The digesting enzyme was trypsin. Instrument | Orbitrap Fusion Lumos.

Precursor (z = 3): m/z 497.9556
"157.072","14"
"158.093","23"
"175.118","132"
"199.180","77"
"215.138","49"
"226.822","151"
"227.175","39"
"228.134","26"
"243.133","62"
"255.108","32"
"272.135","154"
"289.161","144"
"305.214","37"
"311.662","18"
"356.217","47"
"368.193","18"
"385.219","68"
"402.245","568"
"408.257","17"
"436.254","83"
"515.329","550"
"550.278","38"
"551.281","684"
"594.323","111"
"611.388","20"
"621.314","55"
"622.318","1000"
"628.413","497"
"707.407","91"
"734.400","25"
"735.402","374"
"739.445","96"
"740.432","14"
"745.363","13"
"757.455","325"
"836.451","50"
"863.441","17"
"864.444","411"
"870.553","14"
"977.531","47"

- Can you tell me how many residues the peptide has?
  The peptide is 10 residues long.

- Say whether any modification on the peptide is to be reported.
  Yes, the following: a TMTpro tag on the N-terminus.

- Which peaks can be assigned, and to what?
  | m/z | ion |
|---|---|
| 175.118 | y1 +R |
| 289.161 | y2 +N |
| 402.245 | y3 +I |
| 515.329 | y4 +L |
| 628.413 | y5 +L |
| 757.455 | y6 +E |
| 436.254 | b1 +(tmtpro)-M |
| 551.281 | b2 +D |
| 622.318 | b3 +A |
| 735.402 | b4 +L |
| 864.444 | b5 +E |
| 977.531 | b6 +L |
| 158.093 | y1-NH3 |
| 272.135 | y2-NH3 |
| 385.219 | y3-NH3 |
| 611.388 | y5-NH3 |
| 739.445 | y6-H2O |
| 740.432 | y6-NH3 |
| 408.257 | a1 |
| 594.323 | a3 |
| 707.407 | a4 |
| 836.451 | a5 |
| 199.180 | internal LL-CO |
| 215.138 | internal LE-CO |
| 227.175 | internal LL |
| 228.134 | internal IN |
| 243.133 | internal LE |
| 356.217 | internal LEL |
| 305.214 | whole tag |

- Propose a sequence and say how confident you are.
  (tmtpro)-MDALELLINR
Estimated confidence: very strong
Competing matches: none in contention

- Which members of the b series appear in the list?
  b1, b2, b3, b4, b5 and b6.

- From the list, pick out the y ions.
  y1, y2, y3, y4, y5 and y6.

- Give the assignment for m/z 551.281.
  For m/z 551.281, the assignment is b2: the first 2 residues (MD), charge 1+.

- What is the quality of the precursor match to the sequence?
  Computed m/z 497.9557, giving -0.1 ppm error.